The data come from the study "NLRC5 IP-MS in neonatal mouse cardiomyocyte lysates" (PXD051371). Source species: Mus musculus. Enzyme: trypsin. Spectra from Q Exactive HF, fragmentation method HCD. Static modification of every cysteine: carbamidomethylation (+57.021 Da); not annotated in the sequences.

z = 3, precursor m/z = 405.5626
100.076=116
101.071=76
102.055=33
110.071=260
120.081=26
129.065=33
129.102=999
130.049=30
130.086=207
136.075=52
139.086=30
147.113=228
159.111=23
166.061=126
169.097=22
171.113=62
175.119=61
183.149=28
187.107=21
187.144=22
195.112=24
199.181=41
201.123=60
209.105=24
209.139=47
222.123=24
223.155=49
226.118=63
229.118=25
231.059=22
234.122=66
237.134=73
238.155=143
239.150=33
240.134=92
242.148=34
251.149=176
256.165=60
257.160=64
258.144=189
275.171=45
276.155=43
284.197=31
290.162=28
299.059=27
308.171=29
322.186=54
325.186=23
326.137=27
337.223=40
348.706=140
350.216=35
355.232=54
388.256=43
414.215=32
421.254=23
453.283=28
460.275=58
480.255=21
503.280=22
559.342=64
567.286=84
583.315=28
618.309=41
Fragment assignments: [(100.076, "a1"), (101.071, "immonium Q"), (129.102, "y1-H2O"), (130.086, "y1-NH3"), (147.113, "y1"), (238.155, "b2-H2O"), (256.165, "b2"), (257.160, "y2-H2O"), (258.144, "y2-NH3"), (275.171, "y2"), (337.223, "b3-H2O"), (355.232, "b3"), (388.256, "y3"), (414.215, "b7++"), (480.255, "y8++"), (503.280, "y4"), (618.309, "y5")]
First choice: (fo)-VKVNKDDIQK
Certainty: 85%
Runners-up: something else, 15%
Modifications: formylation on the N-terminus
Monoisotopic mass: 1213.6667 Da
Precursor error: -0.6 ppm
Bonds covered: 7 of 9
Protein match: Myosin-9 (Myh9, Q8VDD5)
Position in protein: 65-74
Neutral mass: 1213.666 Da